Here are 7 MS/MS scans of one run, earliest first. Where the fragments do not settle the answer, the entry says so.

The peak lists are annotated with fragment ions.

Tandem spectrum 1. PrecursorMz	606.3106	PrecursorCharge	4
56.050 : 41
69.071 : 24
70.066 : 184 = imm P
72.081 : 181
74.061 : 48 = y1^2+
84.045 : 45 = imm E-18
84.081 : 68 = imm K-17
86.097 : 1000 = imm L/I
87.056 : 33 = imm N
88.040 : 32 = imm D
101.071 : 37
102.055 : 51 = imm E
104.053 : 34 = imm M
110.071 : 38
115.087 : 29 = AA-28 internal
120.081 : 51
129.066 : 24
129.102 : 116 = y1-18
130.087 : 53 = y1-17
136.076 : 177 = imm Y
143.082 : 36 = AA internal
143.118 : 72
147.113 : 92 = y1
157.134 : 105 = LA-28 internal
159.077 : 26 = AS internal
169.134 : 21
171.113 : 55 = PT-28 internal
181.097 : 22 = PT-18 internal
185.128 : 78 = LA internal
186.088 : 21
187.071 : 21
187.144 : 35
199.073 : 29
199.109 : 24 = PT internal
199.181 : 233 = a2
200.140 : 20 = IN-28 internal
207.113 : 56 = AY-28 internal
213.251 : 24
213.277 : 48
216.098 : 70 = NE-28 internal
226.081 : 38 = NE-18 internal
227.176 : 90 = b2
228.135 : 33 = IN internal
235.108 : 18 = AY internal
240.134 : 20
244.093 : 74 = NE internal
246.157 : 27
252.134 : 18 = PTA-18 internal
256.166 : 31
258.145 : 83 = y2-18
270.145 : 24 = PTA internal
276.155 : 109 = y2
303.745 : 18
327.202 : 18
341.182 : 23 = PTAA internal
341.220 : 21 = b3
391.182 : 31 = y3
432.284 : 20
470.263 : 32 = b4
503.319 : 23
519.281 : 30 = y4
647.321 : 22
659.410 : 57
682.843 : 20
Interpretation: IINEPTAASLAYGMDKLDKDEK, probability 0.90
Intensity explained: 78%; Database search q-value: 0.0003; Protein: Chaperone protein DnaK (dnaK, A0ABN9YJH5)

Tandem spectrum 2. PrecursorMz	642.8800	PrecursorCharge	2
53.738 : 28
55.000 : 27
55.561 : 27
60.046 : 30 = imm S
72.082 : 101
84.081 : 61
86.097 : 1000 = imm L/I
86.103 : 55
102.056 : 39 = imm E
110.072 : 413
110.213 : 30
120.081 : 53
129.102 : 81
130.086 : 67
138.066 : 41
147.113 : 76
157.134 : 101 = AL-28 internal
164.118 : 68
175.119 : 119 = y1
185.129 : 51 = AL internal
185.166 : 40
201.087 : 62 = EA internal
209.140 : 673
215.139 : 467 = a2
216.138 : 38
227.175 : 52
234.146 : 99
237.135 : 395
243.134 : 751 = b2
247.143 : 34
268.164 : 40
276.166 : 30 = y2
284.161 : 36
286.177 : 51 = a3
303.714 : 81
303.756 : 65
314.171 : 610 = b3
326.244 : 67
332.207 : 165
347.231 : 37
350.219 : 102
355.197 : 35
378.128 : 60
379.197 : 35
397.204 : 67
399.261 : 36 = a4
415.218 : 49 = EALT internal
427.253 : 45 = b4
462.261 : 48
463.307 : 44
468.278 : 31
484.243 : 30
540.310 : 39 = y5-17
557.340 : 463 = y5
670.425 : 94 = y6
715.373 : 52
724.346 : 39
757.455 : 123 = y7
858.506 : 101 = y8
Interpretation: IEALTSIPALTR, probability 0.99
Intensity explained: 55%; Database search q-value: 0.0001; Protein: Alanine--tRNA ligase (alaS, A0ABM9MYZ5)

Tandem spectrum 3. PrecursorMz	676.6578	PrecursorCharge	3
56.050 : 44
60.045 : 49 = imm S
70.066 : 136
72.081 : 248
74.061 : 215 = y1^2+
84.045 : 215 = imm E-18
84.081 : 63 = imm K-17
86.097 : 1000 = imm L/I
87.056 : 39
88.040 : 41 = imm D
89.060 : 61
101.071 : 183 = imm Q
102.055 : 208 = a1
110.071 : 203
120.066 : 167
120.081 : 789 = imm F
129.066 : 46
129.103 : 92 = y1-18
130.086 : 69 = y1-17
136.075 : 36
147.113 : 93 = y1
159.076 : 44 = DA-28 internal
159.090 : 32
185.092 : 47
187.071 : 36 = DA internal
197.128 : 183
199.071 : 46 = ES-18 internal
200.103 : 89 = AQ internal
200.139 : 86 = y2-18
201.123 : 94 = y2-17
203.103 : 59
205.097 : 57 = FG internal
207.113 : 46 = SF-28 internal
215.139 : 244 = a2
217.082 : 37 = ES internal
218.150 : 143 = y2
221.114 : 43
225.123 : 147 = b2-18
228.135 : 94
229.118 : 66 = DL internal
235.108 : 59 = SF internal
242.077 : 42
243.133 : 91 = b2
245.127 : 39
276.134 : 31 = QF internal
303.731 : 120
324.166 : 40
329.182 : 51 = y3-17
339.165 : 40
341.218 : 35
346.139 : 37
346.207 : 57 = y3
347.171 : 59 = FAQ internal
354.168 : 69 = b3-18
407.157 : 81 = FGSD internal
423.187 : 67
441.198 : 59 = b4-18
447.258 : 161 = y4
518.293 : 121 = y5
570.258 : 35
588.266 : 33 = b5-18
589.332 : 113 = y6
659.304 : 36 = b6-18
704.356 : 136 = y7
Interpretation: ELESFAQFGSDLDAATQAK, probability 0.90
Intensity explained: 74%; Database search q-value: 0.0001; Protein: ATP synthase subunit alpha (atpA, A0A3F3HG85)

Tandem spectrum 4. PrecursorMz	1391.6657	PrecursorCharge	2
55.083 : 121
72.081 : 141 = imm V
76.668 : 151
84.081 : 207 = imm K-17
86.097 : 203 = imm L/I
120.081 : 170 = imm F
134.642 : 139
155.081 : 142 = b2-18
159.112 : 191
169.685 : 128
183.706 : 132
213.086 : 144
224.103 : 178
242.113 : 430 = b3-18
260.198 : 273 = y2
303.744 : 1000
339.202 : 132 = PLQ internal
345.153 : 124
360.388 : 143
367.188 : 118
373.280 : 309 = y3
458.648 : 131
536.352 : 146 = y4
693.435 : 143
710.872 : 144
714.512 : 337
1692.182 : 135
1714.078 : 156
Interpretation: ATSVGDEGGFAPDFANNEEPLQYLIK, probability 0.60

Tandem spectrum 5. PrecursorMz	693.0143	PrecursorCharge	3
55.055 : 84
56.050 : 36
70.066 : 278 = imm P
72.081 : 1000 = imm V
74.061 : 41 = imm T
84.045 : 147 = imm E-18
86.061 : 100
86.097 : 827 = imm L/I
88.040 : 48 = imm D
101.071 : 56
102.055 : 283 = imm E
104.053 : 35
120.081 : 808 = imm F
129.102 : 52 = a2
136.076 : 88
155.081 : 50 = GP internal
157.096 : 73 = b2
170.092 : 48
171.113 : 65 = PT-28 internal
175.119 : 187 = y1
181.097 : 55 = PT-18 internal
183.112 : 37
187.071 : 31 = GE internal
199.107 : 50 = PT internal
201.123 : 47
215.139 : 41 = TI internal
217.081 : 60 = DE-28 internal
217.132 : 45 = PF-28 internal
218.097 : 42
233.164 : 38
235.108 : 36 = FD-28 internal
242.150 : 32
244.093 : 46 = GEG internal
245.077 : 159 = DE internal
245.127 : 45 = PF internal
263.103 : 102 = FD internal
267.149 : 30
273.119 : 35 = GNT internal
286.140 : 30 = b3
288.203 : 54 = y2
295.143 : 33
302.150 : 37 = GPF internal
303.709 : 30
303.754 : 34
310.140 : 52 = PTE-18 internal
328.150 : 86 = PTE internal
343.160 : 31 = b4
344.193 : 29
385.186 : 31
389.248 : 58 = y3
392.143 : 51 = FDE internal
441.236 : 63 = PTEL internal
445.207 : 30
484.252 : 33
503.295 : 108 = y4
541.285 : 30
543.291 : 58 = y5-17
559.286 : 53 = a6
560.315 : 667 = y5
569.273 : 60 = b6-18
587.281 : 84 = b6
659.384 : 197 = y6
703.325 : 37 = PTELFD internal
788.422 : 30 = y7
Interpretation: VGEGPFPTELFDEVGNTIR, probability 0.99
Intensity explained: 87%; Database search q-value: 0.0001; Protein: Adenylosuccinate synthetase (purA, A0ABN9YI06)

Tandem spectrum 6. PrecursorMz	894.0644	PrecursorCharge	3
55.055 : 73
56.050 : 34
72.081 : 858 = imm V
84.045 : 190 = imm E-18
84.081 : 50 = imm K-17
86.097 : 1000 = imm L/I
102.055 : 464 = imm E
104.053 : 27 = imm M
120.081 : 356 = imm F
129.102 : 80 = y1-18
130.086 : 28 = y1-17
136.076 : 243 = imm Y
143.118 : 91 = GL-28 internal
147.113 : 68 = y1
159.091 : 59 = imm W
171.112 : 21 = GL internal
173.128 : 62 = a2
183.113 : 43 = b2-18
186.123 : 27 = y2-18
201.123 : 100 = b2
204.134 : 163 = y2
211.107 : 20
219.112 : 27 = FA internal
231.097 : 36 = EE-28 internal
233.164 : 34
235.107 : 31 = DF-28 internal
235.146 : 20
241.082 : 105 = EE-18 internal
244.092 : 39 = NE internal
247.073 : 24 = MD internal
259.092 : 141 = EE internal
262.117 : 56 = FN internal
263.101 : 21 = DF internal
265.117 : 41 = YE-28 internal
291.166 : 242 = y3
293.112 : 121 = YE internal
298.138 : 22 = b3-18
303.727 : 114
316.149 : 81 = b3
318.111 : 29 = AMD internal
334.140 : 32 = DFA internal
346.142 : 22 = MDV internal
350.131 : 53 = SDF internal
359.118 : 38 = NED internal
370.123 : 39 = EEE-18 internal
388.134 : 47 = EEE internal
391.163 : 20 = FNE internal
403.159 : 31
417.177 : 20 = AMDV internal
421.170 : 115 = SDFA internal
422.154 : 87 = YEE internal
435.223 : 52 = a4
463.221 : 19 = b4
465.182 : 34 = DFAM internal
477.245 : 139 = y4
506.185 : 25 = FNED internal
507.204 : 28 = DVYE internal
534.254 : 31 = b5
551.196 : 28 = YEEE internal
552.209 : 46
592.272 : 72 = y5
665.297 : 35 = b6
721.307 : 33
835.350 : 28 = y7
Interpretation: ISDFAMDVYEEEVGLFNEDWSGK, probability 0.99
Intensity explained: 94%; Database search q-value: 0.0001; Protein: D-lactate dehydrogenase (FTRO_0060350, A0A3F3HFV6)

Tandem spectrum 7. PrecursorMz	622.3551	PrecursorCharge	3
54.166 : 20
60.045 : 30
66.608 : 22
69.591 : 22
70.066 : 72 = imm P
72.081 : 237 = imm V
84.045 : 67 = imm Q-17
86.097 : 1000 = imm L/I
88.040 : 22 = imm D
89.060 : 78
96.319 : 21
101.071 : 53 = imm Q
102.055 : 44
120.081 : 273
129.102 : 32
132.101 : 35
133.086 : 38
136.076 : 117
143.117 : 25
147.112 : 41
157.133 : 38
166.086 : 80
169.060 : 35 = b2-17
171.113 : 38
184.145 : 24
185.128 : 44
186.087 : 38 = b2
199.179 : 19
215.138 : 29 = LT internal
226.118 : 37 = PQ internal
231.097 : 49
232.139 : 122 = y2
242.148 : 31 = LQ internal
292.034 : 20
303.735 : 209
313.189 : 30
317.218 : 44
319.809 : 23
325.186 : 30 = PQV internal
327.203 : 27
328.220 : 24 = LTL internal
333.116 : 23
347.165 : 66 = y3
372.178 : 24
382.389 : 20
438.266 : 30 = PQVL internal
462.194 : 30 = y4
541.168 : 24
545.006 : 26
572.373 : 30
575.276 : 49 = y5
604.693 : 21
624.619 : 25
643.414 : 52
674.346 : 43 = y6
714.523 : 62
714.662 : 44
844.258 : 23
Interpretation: ANPQVLTLLLQVLDDGR, probability 0.90
Intensity explained: 53%; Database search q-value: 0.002; Protein: ATP-binding subunit ClpA (ClpA) (FTRO_0080070, A0A3F3H4L1)

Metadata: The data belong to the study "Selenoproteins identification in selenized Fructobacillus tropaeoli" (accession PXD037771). The sample analysed here came from Fructobacillus tropaeoli. Sample conditions: strain: CRL 2034; material: cell-free extract; medium: MRSf; time: 24 h growth; extract: size-exclusion chromatography selenium peak fraction, trypsin digest. The peptides come from proteins digested with trypsin. Setup: Q Exactive HF, HCD.